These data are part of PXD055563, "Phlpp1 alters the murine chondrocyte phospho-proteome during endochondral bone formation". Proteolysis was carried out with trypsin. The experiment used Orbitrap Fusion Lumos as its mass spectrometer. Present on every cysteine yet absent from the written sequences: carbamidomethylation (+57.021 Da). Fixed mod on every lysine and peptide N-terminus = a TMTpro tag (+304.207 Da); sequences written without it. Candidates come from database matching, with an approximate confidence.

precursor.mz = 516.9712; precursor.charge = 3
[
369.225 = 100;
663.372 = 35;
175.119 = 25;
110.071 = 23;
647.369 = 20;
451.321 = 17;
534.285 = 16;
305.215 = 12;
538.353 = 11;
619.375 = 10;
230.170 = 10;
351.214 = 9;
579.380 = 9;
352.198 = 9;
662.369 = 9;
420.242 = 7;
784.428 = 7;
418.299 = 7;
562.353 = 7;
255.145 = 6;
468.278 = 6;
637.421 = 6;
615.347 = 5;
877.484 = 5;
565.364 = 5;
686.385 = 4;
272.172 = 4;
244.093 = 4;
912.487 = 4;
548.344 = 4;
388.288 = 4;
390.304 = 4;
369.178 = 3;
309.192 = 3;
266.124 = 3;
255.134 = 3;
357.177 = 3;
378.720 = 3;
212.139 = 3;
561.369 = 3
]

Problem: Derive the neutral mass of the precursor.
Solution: A neutral mass of 1547.892 Da follows from (m/z − 1.00728) × 3.

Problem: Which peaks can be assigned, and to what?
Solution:
immonium H 110.071
whole tag 305.215
b1 420.242
y1 451.321
b2 534.285
y2 538.353
a3 619.375
y3 637.421
b3 647.369
b4 784.428
b5 912.487

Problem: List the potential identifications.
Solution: DNLHQVSK
P(correct): 99%

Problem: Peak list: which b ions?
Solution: b1, b2, b3, b4 and b5.

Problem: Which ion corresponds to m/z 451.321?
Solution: That's y1 at m/z 451.321, in other words the last residue (K), charge 1+.

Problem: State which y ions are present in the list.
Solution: y1, y2 and y3.